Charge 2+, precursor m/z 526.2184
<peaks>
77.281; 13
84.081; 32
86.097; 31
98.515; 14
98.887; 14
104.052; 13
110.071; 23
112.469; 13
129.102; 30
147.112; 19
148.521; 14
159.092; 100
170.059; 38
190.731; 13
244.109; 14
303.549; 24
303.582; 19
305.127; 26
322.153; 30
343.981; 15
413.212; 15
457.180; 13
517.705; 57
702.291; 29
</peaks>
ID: WYC[+71.0371]DHEK (85%)
Molecular formula: C47H62N12O14S | Theoretical neutral mass: 1050.4229 Da | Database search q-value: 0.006 | Species: Bos taurus | Order taken from the database: W1-Y2, C3-D4, H5-E6
Marked peaks:
159.09	imm. W
517.71	p-NH3²⁺
84.08	imm. K-NH3
322.15	a2
129.10	y1-H2O
702.29	y5
110.07	imm. H
147.11	y1
413.21	y3

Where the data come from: The sample is from Bos taurus. The sample: strain: German Holstein; material: kidney cortex and medulla; medium: total mixed ration, 15% crude protein. Proteins were cut into peptides with trypsin. Mass spectrometer: Q Exactive HF.